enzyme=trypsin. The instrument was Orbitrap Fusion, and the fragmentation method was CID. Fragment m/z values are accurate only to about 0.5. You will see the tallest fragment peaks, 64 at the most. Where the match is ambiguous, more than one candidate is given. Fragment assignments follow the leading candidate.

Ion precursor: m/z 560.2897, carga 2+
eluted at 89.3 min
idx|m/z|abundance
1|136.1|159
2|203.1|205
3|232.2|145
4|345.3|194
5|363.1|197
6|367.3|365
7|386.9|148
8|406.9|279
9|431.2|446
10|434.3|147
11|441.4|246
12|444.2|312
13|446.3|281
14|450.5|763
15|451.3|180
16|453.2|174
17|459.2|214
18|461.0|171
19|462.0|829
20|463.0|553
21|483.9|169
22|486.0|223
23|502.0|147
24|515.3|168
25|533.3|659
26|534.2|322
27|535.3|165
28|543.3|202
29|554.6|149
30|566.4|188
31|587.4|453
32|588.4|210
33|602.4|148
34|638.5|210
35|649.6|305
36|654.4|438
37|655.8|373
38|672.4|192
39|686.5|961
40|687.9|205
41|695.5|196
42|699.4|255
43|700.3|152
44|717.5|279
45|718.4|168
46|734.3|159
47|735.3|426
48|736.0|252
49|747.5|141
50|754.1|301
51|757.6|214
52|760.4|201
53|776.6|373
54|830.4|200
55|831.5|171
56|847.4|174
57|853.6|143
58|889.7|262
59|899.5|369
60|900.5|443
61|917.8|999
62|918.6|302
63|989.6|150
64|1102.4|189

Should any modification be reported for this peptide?
Yes, oxidation on M1.

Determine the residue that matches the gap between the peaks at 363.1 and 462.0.
That is a gap of 98.9, so it matches valine (V) (residue mass 99.1).

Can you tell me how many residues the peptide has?
Its length is 11 residues.

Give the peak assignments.
y2+ 203.1 | b3-H2O+ 345.3 | b3+ 363.1 | a4+ 434.3 | b4-H2O+ 444.2 | b4+ 462.0 | b5-H2O+ 515.3 | b5+ 533.3 | y6+ 587.4 | y6+ isotope 588.4 | b7-H2O+ 699.4 | b7+ 717.5 | b7+ isotope 718.4 | y8+ 757.6 | b8+ 830.4 | b9-H2O+ 899.5

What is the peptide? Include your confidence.
M(+15.99)SQVAPSLSAL
ID confidence: very strong, 99%